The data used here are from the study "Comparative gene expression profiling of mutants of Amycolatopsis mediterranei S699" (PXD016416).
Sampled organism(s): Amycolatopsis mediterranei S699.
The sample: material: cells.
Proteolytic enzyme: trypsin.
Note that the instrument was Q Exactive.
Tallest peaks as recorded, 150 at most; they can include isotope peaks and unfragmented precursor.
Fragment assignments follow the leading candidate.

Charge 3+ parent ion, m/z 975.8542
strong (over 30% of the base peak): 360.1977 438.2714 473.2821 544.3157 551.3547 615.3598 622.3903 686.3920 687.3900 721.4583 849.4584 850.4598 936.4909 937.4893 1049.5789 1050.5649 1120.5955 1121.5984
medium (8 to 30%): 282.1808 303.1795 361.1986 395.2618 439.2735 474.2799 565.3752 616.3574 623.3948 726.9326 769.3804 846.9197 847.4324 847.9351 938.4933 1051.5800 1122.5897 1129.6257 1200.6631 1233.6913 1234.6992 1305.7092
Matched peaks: {"303.1795": "y3", "360.1977": "y4", "473.2821": "y5", "544.3157": "y6", "615.3598": "y7", "686.3920": "y8", "849.4584": "y9", "936.4909": "y10", "1049.5789": "y11", "1120.5955": "y12", "1233.6913": "y13", "438.2714": "b5", "551.3547": "b6", "622.3903": "b7", "721.4583": "b8", "282.1808": "int PAL", "395.2618": "int PALI", "361.1986": "y4 13C", "439.2735": "b5 13C", "616.3574": "y7 13C", "623.3948": "b7 13C", "687.3900": "y8 13C", "850.4598": "y9 13C", "937.4893": "y10 13C", "938.4933": "y10 13C2", "1121.5984": "y12 13C", "1234.6992": "y13 13C"}
Proposed peptide: GVPALIAVEQDASGNAQALALSYAAAIGGAR
P(correct): 0.99
Modifications: none | Elemental formula: C127H209N37O42 | Monoisotopic mass: 2924.5356 Da | Error: +1.8 ppm | Protein: Ketol-acid reductoisomerase (NADP(+)) (ilvC, A0A9R0NT84) | Species: Amycolatopsis mediterranei | Residues whose order the peaks leave open: G1-L5, E9-A18, G29-R31